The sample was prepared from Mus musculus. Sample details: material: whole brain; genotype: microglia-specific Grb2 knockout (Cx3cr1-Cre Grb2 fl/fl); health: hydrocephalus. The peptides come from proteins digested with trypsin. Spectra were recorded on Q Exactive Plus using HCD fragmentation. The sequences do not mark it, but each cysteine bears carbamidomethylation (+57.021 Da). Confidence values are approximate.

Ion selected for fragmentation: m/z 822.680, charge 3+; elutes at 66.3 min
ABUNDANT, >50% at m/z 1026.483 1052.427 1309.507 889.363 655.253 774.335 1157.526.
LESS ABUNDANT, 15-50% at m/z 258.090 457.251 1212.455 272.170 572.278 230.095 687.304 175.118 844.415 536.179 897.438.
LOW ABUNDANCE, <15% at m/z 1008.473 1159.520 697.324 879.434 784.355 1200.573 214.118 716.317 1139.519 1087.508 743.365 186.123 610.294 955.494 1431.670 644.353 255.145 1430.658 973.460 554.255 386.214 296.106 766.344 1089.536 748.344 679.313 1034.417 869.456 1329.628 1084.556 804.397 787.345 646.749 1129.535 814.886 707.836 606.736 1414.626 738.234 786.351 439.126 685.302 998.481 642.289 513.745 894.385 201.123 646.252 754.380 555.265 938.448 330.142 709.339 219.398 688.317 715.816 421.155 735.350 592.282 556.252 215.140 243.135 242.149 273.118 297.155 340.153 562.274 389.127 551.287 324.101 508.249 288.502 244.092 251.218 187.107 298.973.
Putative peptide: GSQVTHSSLEMPCYDSDDANPR
Chance of being right: 99%
Modified residues: only the fixed ones
Theoretical neutral mass: 2465.0224 Da
Organism: Mus musculus
Interpreted peaks:
1026.48	b10
1052.43	y9
1309.51	y11
889.36	y8
655.25	y11^2
774.34	y7
1157.53	b11
258.09	PC internal
457.25	y4
1212.46	y10
272.17	y2
572.28	y5
230.10	PC-CO internal
687.30	y6
175.12	y1
536.18	PCYD internal
897.44	b9
1008.47	b10-H2O
697.32	b7
879.43	b9-H2O
784.36	b8
1139.52	b11-H2O
610.29	b6
255.15	y2-NH3
386.21	y3
296.11	CY-CO internal
766.34	b8-H2O
679.31	b7-H2O
1034.42	y9-H2O
646.75	y11-NH3^2
1129.54	a11
606.74	y10^2
738.23	PCYDSD internal
439.13	CYD internal
998.48	a10
513.75	b10^2
201.12	VT internal
646.25	y11-H2O^2
421.16	PCY internal
592.28	b6-H2O
215.14	LE-CO internal
243.14	LE internal
273.12	b3
389.13	MPC internal
324.10	CY internal